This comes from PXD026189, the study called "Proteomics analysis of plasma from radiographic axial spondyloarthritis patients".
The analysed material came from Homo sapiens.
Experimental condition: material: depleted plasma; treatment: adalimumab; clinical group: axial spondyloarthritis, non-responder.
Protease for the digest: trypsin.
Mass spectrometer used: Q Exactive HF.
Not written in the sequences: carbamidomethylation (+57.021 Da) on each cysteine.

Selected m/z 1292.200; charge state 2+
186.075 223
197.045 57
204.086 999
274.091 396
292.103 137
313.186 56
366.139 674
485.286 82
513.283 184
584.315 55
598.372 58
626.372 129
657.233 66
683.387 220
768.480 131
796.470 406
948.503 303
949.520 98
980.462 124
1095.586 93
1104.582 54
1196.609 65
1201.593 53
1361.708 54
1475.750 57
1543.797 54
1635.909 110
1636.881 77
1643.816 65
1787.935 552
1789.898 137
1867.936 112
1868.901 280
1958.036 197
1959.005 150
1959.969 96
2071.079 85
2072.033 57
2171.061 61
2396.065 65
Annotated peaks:
| m/z | ion |
|---|---|
| 948.503 | y8 |
| 1095.586 | y9 |
| 1196.609 | y10 |
| 1543.797 | y13 |
| 1787.935 | y15 |
| 1958.036 | y17 |
| 2071.079 | y18 |
| 1104.582 | y19 2+ |
| 513.283 | b4 |
| 626.372 | b5 |
| 683.387 | b6 |
| 796.470 | b7 |
| 1635.909 | b14 |
| 485.286 | a4 |
| 598.372 | a5 |
| 768.480 | a7 |
Match: LVYHLGLPFSFLTFPYVEEAIK
ID confidence: 90%
Modifications: none
Formula: C129H187N25O31
Protein: Selenoprotein P (SELENOP, P49908)
Residues: 143-164
Protein's organism: Homo sapiens
Measured neutral mass: 2582.385 Da
Order not shown by the fragments: L1-Y3, P8-F9, S10-L12, P15-K22